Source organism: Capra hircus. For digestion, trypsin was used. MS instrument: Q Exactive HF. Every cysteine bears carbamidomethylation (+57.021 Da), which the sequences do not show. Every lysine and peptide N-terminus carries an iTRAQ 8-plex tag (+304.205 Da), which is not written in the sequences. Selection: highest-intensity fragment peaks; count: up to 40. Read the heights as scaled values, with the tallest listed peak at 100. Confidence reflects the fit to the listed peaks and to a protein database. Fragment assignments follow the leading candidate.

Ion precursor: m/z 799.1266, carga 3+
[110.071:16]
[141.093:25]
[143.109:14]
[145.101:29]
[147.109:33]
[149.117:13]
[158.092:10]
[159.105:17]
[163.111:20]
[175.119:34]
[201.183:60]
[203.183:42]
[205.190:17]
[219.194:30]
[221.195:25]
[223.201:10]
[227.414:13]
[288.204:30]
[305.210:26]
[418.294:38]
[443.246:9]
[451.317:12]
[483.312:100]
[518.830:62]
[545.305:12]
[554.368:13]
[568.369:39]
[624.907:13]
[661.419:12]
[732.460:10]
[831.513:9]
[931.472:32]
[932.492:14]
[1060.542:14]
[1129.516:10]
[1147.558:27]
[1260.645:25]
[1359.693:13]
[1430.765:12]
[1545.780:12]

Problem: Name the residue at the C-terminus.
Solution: R = arginine.

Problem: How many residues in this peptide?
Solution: 16 residues.

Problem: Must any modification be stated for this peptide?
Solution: No modification to report.

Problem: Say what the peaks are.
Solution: [(175.119, "y1"), (288.204, "y2"), (545.305, "y4"), (931.472, "y8"), (1060.542, "y9"), (1147.558, "y10"), (1260.645, "y11"), (1359.693, "y12"), (1430.765, "y13"), (1545.780, "y14"), (418.294, "b1"), (483.312, "b3++"), (518.830, "b4++"), (568.369, "b5++"), (624.907, "b6++"), (158.092, "y1-NH3"), (305.210, "whole tag")]

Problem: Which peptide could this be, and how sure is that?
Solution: LKDAVLSEGTVEQELR, confident, 99%

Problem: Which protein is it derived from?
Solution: Dedicator of cytokinesis 6 (DOCK6, A0A452F2E1), residues 729 to 744 (other genes whose proteins hold it: 3).